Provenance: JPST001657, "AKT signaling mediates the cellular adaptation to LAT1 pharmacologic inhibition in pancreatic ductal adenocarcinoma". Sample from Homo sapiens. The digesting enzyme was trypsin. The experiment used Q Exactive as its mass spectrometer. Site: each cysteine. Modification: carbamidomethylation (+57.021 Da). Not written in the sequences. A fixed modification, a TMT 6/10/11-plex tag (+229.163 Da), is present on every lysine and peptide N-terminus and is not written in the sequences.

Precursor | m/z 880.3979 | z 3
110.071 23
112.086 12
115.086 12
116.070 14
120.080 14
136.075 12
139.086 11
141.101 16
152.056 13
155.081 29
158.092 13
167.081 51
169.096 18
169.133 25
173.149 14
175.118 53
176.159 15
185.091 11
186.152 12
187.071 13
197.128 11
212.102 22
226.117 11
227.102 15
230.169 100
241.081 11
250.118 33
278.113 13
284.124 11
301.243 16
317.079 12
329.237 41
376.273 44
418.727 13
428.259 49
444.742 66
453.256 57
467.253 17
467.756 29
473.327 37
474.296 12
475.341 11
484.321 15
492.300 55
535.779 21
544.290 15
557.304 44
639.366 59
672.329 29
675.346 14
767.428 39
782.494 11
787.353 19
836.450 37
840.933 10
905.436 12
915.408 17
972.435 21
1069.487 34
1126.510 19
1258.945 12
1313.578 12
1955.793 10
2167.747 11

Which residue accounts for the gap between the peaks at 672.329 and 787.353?
Difference 115.024, in line with aspartate (D) (residue mass 115.027).

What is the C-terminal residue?
Arginine, written R.

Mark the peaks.
y1 +R = 175.118; y4 +GPV = 428.259; y5 +E = 557.304; y6 +D = 672.329; y7 +D = 787.353; y9 +GA = 915.408; y10 +G = 972.435; y11 +P = 1069.487; y12 +G = 1126.510; b1 +V = 329.237; b2 +Y = 492.300; b3 +F = 639.366; b4 +Q = 767.428; y1-NH3 = 158.092; b2-H2O = 474.296; b5-H3PO4 = 836.450; a1 = 301.243; int GPG = 212.102; int PGA = 226.117; int EGP = 284.124; imm R-NH3 = 112.086; imm F = 120.080; imm Y = 136.075; intact tag = 230.169

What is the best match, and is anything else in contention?
VYFQS[Phospho]PPGAAGEGPGGADDEGPVR (90%)

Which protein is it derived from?
Protein phosphatase 1 regulatory subunit 14B (PPP1R14B, Q96C90), residues 28 to 51.